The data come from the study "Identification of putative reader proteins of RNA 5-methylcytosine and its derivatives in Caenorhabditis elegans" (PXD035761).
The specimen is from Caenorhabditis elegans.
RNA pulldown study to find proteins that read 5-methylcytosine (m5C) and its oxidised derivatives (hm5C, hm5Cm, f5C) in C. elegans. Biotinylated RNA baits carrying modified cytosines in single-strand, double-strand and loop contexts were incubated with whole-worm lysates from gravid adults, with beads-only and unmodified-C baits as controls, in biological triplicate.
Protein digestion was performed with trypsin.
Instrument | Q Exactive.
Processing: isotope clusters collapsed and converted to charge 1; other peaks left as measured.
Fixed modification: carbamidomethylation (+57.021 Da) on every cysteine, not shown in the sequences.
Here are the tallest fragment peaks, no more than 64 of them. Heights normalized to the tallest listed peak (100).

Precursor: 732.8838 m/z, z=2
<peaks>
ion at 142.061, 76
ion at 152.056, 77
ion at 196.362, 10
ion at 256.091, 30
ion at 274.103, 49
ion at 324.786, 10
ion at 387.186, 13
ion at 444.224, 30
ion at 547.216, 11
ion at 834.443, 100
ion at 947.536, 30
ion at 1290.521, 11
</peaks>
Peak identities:
834.443  y7
947.536  y8
274.103  b3
387.186  b4
256.091  b3-H2O
444.224  int PFQA
ID: GSELMLPFQAIMK [0.90]
Molecular formula: C66H109N15O18S2; Matched intensity: 56%; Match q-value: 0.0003; Neutral mass: 1463.753 Da; Residues whose order the peaks leave open: G1-E3, P7-K13